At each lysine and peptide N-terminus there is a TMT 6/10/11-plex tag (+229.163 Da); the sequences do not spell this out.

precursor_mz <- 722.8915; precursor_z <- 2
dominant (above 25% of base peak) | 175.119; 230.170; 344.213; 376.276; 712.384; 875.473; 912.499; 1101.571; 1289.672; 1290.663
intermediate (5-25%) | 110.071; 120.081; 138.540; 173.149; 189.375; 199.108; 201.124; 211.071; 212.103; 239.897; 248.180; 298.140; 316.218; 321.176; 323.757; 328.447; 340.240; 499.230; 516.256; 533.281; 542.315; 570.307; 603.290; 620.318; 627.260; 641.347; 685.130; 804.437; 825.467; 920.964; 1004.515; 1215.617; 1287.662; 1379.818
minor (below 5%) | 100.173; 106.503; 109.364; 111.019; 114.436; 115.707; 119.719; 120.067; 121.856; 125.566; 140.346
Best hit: NPEAALSPNFR 99%
Modifications: only the fixed ones
Chemical formula: C61[13C]4H102N17[15N]O19
Bonds covered: 8 of 10
Protein: mRNA m(6)A methyltransferase (METTL3, A0A8C0RD13)
Protein's organism: Canis lupus
Stretches of unproven order: P8-F10
Explained peaks:
- 120.081: imm. F
- 175.119: y(1)
- 201.124: int(LS)
- 212.103: int(PN)
- 230.170: intact tag
- 298.140: int(PEA)
- 316.218: a(1)
- 344.213: b(1)
- 516.256: y(4)-NH3
- 533.281: y(4)
- 542.315: a(3)
- 570.307: b(3)
- 603.290: y(5)-NH3
- 620.318: y(5)
- 641.347: b(4)
- 712.384: b(5)
- 804.437: y(7)
- 825.467: b(6)
- 875.473: y(8)
- 912.499: b(7)
- 1004.515: y(9)
- 1101.571: y(10)

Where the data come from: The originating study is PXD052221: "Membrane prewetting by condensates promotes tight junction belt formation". The analysed material came from Canis lupus familiaris. Sample conditions: strain: MDCK-II. The peptides come from proteins digested with trypsin. The experiment used Orbitrap Fusion Lumos as its mass spectrometer.